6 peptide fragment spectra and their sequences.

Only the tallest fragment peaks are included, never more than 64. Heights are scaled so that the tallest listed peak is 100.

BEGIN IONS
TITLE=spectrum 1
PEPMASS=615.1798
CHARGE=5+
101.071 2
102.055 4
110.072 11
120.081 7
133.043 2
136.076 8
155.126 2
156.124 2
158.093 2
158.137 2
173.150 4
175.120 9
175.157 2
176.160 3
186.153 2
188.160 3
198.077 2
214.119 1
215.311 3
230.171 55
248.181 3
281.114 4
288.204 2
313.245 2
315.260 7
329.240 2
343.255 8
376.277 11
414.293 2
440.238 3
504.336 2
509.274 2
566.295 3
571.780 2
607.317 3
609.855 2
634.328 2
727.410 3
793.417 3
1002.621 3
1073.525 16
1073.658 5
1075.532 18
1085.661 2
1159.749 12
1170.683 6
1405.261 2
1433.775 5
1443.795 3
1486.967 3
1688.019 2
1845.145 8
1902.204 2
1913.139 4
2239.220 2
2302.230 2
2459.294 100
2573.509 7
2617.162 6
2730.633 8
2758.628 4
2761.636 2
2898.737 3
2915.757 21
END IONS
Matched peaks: 376.277 (y1 +K[TMT6plex]), 1159.749 (y6), 1902.204 (y11), 343.255 (b1 +[TMT6plex]-L), 1170.683 (b6), 1913.139 (b11), 315.260 (a1), 102.055 (imm(E)), 230.171 (cleaved tag)
Candidate peptides: {"[TMT6plex]-LPK[TMT6plex]EEDSANLK[TMT6plex]PSELK[TMT6plex]K[TMT6plex]": "90%"}

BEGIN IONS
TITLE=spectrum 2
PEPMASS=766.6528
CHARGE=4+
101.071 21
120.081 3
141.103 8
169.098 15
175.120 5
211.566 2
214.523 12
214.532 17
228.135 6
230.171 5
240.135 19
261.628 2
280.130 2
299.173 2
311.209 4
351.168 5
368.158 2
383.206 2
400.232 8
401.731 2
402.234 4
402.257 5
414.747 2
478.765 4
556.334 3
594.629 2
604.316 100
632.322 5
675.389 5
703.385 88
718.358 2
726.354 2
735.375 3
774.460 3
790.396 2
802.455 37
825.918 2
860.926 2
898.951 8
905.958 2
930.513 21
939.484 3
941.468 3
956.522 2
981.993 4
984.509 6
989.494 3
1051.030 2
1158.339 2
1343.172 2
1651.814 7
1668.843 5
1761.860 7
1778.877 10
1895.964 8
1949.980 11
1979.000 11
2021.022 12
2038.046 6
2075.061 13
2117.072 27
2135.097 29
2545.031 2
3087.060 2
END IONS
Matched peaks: 175.120 (y1 +R), 400.232 (y3 +PQ), 556.334 (y4 +R), 632.322 (y16+++), 402.257 (b2 +[TMT6plex]-TA), 604.316 (b4 +SD), 703.385 (b5 +V), 802.455 (b6 +V), 930.513 (b7 +Q), 383.206 (y3-NH3), 790.396 (y13-NH3++), 1778.877 (y15-NH3), 2117.072 (y19-NH3), 675.389 (a5), 774.460 (a6), 141.103 (internal-PA-CO), 169.098 (internal-PA), 228.135 (internal-VQ), 240.135 (internal-PAA), 299.173 (internal-AVQ), 101.071 (imm(Q)), 230.171 (cleaved tag)
Candidate peptides: {"[TMT6plex]-TASDVVQPAAVQAQGQVNDENRRPQR": "90%"}

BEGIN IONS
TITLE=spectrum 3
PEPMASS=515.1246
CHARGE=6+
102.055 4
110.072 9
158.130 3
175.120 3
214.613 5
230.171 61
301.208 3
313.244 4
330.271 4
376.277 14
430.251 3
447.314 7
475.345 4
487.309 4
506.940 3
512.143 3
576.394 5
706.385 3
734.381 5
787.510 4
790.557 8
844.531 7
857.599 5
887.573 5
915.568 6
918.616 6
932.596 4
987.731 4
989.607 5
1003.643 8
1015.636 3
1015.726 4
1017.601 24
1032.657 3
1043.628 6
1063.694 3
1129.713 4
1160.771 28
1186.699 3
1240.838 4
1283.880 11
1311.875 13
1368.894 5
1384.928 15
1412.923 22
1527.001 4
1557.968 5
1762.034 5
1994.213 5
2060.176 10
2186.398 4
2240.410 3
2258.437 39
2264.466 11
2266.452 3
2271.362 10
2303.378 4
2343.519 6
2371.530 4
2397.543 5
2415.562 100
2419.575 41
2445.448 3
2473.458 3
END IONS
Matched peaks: 376.277 (y1 +K[TMT6plex]), 475.345 (y2 +V), 576.394 (y3 +T), 301.208 (b1 +[TMT6plex]-A), 430.251 (b2 +E), 1017.601 (b5 +TEK[TMT6plex]), 989.607 (a5), 102.055 (imm(E)), 110.072 (imm(H)), 230.171 (cleaved tag)
Candidate peptides: {"[TMT6plex]-AETEK[TMT6plex]PANQK[TMT6plex]EPTTC[Carbamidomethyl]HTVK[TMT6plex]": "90%"}

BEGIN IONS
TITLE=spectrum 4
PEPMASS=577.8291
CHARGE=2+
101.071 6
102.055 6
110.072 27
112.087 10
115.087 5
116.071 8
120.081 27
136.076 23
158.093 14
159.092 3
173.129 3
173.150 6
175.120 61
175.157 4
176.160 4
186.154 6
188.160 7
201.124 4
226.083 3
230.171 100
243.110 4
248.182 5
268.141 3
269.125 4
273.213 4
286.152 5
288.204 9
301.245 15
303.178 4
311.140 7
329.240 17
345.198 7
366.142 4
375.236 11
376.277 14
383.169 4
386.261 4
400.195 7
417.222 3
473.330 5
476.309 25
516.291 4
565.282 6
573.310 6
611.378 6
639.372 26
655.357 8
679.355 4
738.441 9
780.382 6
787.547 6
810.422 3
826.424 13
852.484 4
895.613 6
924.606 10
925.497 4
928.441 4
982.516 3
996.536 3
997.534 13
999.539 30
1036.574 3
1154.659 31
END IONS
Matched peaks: 175.120 (y1 +R), 303.178 (y2 +Q), 417.222 (y3 +N), 516.291 (y4 +V), 679.355 (y5 +Y), 826.424 (y6 +F), 329.240 (b1 +[TMT6plex]-V), 476.309 (b2 +F), 639.372 (b3 +Y), 738.441 (b4 +V), 852.484 (b5 +N), 158.093 (y1-NH3), 286.152 (y2-NH3), 400.195 (y3-NH3), 301.245 (a1), 611.378 (a3), 1154.659 (precursor), 101.071 (imm(Q)), 112.087 (imm(R-NH3)), 120.081 (imm(F)), 136.076 (imm(Y)), 230.171 (cleaved tag)
Candidate peptides: {"[TMT6plex]-VFYVNQR": "99%"}

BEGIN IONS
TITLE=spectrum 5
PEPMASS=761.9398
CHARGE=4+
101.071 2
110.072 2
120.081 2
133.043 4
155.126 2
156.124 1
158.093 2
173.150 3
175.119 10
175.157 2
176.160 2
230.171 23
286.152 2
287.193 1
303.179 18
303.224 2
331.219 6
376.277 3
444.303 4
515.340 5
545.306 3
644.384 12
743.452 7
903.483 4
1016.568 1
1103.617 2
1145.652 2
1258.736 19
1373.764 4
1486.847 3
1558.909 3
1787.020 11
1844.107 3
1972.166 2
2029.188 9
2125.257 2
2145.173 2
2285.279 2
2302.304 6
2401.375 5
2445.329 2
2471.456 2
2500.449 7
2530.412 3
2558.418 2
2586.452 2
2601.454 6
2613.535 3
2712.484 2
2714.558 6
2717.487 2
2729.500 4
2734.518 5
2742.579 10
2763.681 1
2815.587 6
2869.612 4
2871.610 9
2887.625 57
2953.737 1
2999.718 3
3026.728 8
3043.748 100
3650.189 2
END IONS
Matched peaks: 175.119 (y1 +R), 303.179 (y2 +Q), 545.306 (y4 +IE), 1145.652 (y7 +NK[TMT6plex]E), 1258.736 (y8 +I), 1373.764 (y9 +D), 1486.847 (y10 +I), 1844.107 (y11 +K[TMT6plex]), 1972.166 (y12 +Q), 2029.188 (y13 +G), 2302.304 (y15 +C[Carbamidomethyl]L), 2401.375 (y16 +V), 2530.412 (y17 +E), 2601.454 (y18 +A), 2714.558 (y19 +L), 331.219 (b1 +[TMT6plex]-T), 444.303 (b2 +L), 515.340 (b3 +A), 644.384 (b4 +E), 743.452 (b5 +V), 903.483 (b6 +C[Carbamidomethyl]), 1016.568 (b7 +L), 1558.909 (b10 +GQK[TMT6plex]), 1787.020 (b12 +ID), 2500.449 (b16), 2613.535 (b17 +I), 2742.579 (b18 +E), 158.093 (y1-NH3), 286.152 (y2-NH3), 2125.257 (y14-NH3), 2285.279 (y15-NH3), 303.224 (a1), 101.071 (imm(Q)), 133.043 (imm(C(cam))), 230.171 (cleaved tag)
Candidate peptides: {"[TMT6plex]-TLAEVC[Carbamidomethyl]LGQK[TMT6plex]IDINK[TMT6plex]EIEQR": "99%"}

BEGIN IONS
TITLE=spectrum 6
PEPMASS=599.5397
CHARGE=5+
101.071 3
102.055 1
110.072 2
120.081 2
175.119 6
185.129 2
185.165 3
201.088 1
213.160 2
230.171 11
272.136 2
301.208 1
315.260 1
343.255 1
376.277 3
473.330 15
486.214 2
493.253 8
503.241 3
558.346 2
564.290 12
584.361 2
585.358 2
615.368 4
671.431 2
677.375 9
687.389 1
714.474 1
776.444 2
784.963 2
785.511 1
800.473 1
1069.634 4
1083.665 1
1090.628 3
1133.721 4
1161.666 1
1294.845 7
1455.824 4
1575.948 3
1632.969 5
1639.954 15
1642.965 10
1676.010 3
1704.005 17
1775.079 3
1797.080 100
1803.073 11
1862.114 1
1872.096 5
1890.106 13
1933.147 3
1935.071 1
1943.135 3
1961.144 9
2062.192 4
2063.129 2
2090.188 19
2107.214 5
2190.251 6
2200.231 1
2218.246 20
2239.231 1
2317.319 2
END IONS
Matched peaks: 175.119 (y1 +R), 493.253 (y4 +GFN), 564.290 (y5 +A), 677.375 (y6 +I), 776.444 (y7 +V), 301.208 (b1 +[TMT6plex]-A), 1090.628 (b8), 1161.666 (b9 +A), 1575.948 (b11 +GK[TMT6plex]), 1632.969 (b12 +G), 1704.005 (b13 +A), 1803.073 (b14 +V), 1890.106 (b15 +S), 1961.144 (b16 +A), 2090.188 (b17 +E), 2218.246 (b18 +Q), 2317.319 (b19 +V), 272.136 (y2-NH3), 1872.096 (b15-H2O), 1943.135 (b16-H2O), 2200.231 (b18-H2O), 1676.010 (a13), 1775.079 (a14), 1862.114 (a15), 1933.147 (a16), 2062.192 (a17), 2190.251 (a18), 101.071 (imm(Q)), 102.055 (imm(E)), 120.081 (imm(F)), 230.171 (cleaved tag)
Candidate peptides: {"[TMT6plex]-AGK[TMT6plex]SSGSGAGK[TMT6plex]GAVSAEQVIAGFNR": "99%"}

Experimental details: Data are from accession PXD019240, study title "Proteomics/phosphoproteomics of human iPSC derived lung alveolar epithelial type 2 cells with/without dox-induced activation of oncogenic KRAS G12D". Source organism: Homo sapiens. Human iPSC-derived alveolar epithelial type 2 cells (iAEC2s) engineered with a doxycycline-inducible oncogenic KRAS G12D cassette were used to model the earliest events of lung adenocarcinoma initiation. Dox-exposed and vehicle-exposed cells were compared by TMT-labelled deep proteomics and phosphoproteomics; all eight samples were pooled in one TMT set, so every run holds both conditions. The protein sample was treated with trypsin for digestion. Instrument used: Q Exactive HF-X. Charge deconvolution was applied to those fragments whose charge was readable.